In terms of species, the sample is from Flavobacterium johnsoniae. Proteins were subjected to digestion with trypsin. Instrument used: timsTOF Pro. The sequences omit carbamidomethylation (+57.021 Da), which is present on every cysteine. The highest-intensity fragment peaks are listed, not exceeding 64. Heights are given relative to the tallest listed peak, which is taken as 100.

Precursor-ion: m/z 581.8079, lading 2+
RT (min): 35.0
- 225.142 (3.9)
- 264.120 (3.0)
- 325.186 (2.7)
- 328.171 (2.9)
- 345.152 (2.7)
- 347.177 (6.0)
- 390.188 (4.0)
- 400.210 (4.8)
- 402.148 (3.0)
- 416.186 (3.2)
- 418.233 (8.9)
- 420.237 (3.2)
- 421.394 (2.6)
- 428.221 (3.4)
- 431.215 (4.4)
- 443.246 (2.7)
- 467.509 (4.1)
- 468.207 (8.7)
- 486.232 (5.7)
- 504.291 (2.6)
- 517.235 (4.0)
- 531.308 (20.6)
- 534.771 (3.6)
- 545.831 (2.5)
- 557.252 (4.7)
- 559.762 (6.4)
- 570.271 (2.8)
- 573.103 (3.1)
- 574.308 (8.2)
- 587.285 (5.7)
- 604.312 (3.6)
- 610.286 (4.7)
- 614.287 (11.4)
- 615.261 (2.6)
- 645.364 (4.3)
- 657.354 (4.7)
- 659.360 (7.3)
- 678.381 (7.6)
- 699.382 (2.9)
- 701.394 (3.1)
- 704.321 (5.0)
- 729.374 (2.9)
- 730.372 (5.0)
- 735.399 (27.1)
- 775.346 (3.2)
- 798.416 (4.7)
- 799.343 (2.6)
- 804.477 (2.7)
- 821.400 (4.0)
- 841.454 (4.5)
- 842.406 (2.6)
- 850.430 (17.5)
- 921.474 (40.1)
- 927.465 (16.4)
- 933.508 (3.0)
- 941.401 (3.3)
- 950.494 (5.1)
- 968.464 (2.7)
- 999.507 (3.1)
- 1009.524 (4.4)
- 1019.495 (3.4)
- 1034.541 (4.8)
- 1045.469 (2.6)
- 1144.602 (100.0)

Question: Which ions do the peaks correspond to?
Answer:
- y4, 418.233
- y5 +L, 531.308
- y6 +F, 678.381
- y7 +G, 735.399
- y8 +N(deam), 850.430
- y9 +A, 921.474
- y10 +L, 1034.541
- b4, 428.221
- b5-17, 468.207
- b6-18, 614.287
- b8-18, 798.416
- b9-18, 927.465

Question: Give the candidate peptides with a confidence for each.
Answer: QLAN(deam)GFLAEAK
Probability: 0.99

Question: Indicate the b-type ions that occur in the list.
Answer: b4.

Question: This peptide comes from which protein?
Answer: Protein translocase subunit SecA (secA, A0A1M5JL05), residues 344 to 354.